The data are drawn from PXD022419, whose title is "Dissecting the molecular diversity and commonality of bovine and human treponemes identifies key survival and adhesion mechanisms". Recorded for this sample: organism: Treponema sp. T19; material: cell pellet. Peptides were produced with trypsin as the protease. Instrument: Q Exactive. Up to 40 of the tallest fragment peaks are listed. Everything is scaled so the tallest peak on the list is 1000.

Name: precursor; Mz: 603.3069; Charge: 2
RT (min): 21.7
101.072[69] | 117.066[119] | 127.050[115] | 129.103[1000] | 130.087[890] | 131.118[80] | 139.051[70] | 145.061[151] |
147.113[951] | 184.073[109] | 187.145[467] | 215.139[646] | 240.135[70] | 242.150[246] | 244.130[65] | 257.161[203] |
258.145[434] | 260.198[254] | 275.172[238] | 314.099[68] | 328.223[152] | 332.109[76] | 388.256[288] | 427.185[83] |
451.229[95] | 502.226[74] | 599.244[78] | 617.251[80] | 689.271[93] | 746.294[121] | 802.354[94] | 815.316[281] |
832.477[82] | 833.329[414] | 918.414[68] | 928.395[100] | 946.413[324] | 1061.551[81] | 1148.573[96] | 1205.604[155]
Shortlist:
#1 GSGGDKDESLIK: 0.99
Modifications: none | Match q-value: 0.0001 | Protein match: Phosphate acetyltransferase (HMPREF9195_00377, A0AA87NUD3) | Observed mass: 1204.599 Da
Matched peaks:
101.072[69] <unassigned> | 117.066[119] <a2> | 127.050[115] <b2-H2O> | 129.103[1000] <y1-H2O> | 130.087[890] <y1-NH3> | 131.118[80] <unassigned> | 139.051[70] <unassigned> | 145.061[151] <b2> |
147.113[951] <y1> | 184.073[109] <b3-H2O> | 187.145[467] <unassigned> | 215.139[646] <unassigned> | 240.135[70] <unassigned> | 242.150[246] <unassigned> | 244.130[65] <int DK> | 257.161[203] <unassigned> |
258.145[434] <unassigned> | 260.198[254] <y2> | 275.172[238] <unassigned> | 314.099[68] <int DES-H2O> | 328.223[152] <unassigned> | 332.109[76] <int DES> | 388.256[288] <unassigned> | 427.185[83] <unassigned> |
451.229[95] <unassigned> | 502.226[74] <b6> | 599.244[78] <b7-H2O> | 617.251[80] <b7> | 689.271[93] <unassigned> | 746.294[121] <b8> | 802.354[94] <unassigned> | 815.316[281] <b9-H2O> |
832.477[82] <y7> | 833.329[414] <b9> | 918.414[68] <a10> | 928.395[100] <b10-H2O> | 946.413[324] <b10> | 1061.551[81] <y10> | 1148.573[96] <y11> | 1205.604[155] <parent>